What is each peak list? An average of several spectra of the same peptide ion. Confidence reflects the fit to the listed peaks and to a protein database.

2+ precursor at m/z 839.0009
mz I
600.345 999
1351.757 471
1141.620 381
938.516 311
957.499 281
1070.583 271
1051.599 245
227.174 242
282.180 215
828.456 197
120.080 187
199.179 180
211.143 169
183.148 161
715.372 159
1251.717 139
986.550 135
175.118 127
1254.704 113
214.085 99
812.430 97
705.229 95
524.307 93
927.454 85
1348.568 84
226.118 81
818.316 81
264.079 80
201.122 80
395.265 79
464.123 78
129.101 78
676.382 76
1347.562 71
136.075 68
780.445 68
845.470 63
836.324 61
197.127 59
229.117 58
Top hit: LLVPLALEIDPTVQR
ID confidence: 99%
PTMs: none
Formula: C77H133N19O22
Intensity explained: 67%
Source protein: Keratin, type II cuticular Hb2 (KRT82, Q9NSB4)
Protein positions: 101-115
Order taken from the database: P11-Q14
Explained peaks:
175.118  y1
183.148  internal PL-CO
197.127  internal VP
199.179  a2
201.122  internal TV
211.143  internal PL
227.174  b2
229.117  internal ID
282.180  internal PLA
395.265  internal PLAL
524.307  internal PLALE
600.345  y5
676.382  y12++
715.372  y6
828.456  y7
957.499  y8
1070.583  y9
1141.620  y10
1254.704  y11
1351.757  y12

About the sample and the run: Taxonomy: Homo sapiens. Fragmented by HCD.